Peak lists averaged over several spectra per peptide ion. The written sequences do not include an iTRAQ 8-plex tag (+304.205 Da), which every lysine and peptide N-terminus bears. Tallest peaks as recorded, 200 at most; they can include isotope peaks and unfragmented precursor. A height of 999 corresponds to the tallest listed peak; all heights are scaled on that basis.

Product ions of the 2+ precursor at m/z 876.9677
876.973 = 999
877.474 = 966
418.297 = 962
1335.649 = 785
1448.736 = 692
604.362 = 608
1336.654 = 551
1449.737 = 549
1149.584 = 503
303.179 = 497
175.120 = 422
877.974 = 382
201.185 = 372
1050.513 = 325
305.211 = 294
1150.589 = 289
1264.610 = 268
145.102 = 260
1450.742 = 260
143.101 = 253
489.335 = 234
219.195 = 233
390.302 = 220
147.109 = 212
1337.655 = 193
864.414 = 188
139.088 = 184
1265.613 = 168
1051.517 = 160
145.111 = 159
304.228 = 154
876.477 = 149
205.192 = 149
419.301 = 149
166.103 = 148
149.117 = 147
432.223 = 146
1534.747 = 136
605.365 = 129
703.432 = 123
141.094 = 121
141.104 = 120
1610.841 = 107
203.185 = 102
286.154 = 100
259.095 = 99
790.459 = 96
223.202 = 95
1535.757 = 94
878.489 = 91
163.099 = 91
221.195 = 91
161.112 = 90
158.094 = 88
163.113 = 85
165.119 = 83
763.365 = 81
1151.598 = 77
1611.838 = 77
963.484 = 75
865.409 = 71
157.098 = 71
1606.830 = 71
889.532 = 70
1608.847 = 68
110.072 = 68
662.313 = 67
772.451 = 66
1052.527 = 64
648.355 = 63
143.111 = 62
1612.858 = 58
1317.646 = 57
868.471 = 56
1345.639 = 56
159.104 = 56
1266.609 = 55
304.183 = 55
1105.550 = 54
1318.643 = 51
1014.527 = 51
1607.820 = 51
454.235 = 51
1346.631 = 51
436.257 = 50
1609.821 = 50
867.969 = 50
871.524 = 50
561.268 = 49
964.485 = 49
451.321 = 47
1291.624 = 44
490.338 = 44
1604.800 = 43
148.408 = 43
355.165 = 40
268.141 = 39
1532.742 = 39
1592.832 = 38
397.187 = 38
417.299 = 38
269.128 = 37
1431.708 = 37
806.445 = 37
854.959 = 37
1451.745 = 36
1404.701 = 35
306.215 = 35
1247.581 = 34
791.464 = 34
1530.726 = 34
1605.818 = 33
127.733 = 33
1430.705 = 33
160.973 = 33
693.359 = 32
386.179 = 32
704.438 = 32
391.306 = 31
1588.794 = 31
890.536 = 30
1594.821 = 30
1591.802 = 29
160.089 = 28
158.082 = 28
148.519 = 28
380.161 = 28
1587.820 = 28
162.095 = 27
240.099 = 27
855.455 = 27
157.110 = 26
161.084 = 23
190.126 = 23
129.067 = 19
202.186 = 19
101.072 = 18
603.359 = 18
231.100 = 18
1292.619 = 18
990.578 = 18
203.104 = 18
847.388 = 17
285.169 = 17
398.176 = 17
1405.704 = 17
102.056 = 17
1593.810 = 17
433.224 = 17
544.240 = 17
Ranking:
  IADVSVTTTEEQR: confident, 99%
Modifications: only the fixed ones | Formula: C66[13C]7H125N20[15N]O28 | Cleavages seen: 12 of 12 | Protein match: tRNA U34 carboxymethyltransferase (cmoB, P76291) | Location: 272-284 | Order not shown by the fragments: none
Peak assignments: 101.072: immonium Q; 102.056: immonium E; 157.110: y1-H2O; 158.094: y1-NH3; 175.120: y1; 203.104: internal TT; 231.100: internal TE; 259.095: internal EE; 285.169: y2-H2O; 286.154: y2-NH3; 303.179: y2; 304.183: y2 isotope; 305.211: cleaved tag; 306.215: cleaved tag isotope; 390.302: a1; 391.306: a1 isotope; 418.297: b1; 419.301: b1 isotope; 432.223: y3; 433.224: y3 isotope; 489.335: b2; 490.338: b2 isotope; 544.240: y4-NH3; 561.268: y4; 604.362: b3; 605.365: b3 isotope; 662.313: y5; 703.432: b4; 704.438: b4 isotope; 763.365: y6; 772.451: b5-H2O; 790.459: b5; 791.464: b5 isotope; 847.388: y7-NH3; 864.414: y7; 865.409: y7 isotope; 867.969: precursor-H2O++; 868.471: precursor-H2O++ isotope; 871.524: b6-H2O; 876.973: precursor++; 877.474: precursor++ isotope; 877.974: precursor++ 2nd isotope; 878.489: precursor++ 3rd isotope; 889.532: b6; 890.536: b6 isotope; 963.484: y8; 964.485: y8 isotope; 990.578: b7; 1050.513: y9; 1051.517: y9 isotope; 1052.527: y9 2nd isotope; 1149.584: y10; 1150.589: y10 isotope; 1151.598: y10 2nd isotope; 1247.581: y11-NH3; 1264.610: y11; 1265.613: y11 isotope; 1266.609: y11 2nd isotope; 1317.646: y12-H2O; 1318.643: y12-H2O isotope; 1335.649: y12; 1336.654: y12 isotope; 1337.655: y12 2nd isotope

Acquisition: This sample is of Escherichia coli origin. Peptide fragmentation: HCD.